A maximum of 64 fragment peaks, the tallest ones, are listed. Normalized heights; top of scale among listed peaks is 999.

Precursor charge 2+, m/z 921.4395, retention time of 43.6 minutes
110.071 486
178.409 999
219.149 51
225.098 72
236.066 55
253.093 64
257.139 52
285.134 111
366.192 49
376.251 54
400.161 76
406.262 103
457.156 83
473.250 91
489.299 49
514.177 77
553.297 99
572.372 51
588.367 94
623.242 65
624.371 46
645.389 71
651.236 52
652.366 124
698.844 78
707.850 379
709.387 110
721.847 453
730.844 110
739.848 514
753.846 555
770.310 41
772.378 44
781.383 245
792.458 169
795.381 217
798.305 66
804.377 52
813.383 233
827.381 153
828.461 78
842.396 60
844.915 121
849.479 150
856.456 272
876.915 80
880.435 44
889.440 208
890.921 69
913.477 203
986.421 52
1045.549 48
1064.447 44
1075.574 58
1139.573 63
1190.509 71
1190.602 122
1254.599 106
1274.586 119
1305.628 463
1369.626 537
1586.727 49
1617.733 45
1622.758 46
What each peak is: 473.250 = y4, 986.421 = y9, 1190.509 = y11 +GF, 406.262 = b1 +[TMTpro]-T, 553.297 = b2 +M[Oxidation], 652.366 = b3 +V, 709.387 = b4 +G, 856.456 = b5 +F, 913.477 = b6 +G, 1139.573 = b8 +PE, 1254.599 = b9 +D, 1369.626 = b10 +D, 753.846 = b11++ +H, 827.381 = b12++ +F, 876.915 = b13++ +V, 489.299 = b2-CH4SO, 588.367 = b3-CH4SO, 645.389 = b4-CH4SO, 792.458 = b5-CH4SO, 849.479 = b6-CH4SO, 1075.574 = b8-CH4SO, 1190.602 = b9-CH4SO, 1305.628 = b10-CH4SO, 624.371 = a3, 828.461 = a5, 889.440 = prec-CH4SO++, 400.161 = internal DHF, 457.156 = internal PEDD, 110.071 = H immonium
Peptide call: [TMTpro]-TM[Oxidation]VGFGPEDDHFVA
Confidence in the match: high
Molecular formula: C76[13C]7H121N17[15N]2O26S
Theoretical neutral mass: 1840.8626 Da
Error: +1.0 ppm
Explained intensity: 50%
Cleavages seen: 12 of 13
Protein: Glyoxalase domain-containing protein 4 (GLOD4, Q9HC38)
Protein positions: 71-84
Protein's organism: Homo sapiens

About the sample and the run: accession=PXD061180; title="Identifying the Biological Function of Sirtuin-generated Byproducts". Organism of origin: Homo sapiens. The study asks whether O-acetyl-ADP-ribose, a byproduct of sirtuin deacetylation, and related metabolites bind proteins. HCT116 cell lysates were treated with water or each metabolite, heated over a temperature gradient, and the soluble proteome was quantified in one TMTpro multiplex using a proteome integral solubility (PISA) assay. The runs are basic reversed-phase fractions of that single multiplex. The sample: strain: HCT116; material: cell lysate; extract: soluble fraction after 48-58 °C heat gradient; multiplexed treatments: water control, O-acetyl-ADP-ribose, ADP-ribose, nicotinamide, NAD, AMP (1 mM each). Protease: trypsin. MS instrument: Orbitrap Fusion Lumos | fragmentation: HCD.